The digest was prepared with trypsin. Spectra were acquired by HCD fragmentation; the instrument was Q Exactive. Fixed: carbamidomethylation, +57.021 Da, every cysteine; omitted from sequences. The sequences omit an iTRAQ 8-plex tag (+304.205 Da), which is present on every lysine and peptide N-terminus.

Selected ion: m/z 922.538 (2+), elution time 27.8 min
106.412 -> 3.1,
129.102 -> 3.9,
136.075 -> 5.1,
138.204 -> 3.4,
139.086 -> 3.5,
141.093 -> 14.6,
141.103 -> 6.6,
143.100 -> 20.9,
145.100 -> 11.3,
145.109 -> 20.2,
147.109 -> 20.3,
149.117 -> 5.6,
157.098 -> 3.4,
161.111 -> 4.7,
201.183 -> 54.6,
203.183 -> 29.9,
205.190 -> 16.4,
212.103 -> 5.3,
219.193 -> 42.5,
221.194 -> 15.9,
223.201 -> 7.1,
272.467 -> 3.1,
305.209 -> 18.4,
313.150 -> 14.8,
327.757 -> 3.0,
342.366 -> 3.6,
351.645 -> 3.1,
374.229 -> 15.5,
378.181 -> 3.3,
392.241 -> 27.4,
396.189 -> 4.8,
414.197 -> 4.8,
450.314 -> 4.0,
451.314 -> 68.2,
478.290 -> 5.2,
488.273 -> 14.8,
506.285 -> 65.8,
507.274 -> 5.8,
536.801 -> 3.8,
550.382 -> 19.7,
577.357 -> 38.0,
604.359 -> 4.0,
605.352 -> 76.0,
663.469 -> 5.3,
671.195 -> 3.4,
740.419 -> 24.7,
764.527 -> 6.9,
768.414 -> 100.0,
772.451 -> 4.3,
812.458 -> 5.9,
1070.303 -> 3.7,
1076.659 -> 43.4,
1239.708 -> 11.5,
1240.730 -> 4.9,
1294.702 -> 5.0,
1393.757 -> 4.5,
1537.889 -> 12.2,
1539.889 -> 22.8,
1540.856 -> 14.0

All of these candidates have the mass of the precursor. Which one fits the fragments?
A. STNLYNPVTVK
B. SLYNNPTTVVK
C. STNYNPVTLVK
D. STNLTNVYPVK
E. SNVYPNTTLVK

E, which is SNVYPNTTLVK. Matching the b and y ions to the spectrum gives 5 for A, 5 for B, 7 for C, 5 for D and 12 for E.

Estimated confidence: 0.99
Fragment ions: [(768.414, "b4+"), (605.352, "b3+"), (451.314, "y1+"), (506.285, "b2+"), (1076.659, "y7+"), (577.357, "a3+"), (392.241, "b1+"), (740.419, "a4+"), (550.382, "y2+"), (305.209, "intact tag"), (488.273, "b2-H2O+"), (313.150, "int. PNT"), (1239.708, "y8+"), (764.527, "y4+"), (663.469, "y3+"), (212.103, "int. PN"), (478.290, "a2+"), (136.075, "Y immonium"), (1294.702, "b9+"), (414.197, "int. PNTT"), (1393.757, "b10+")]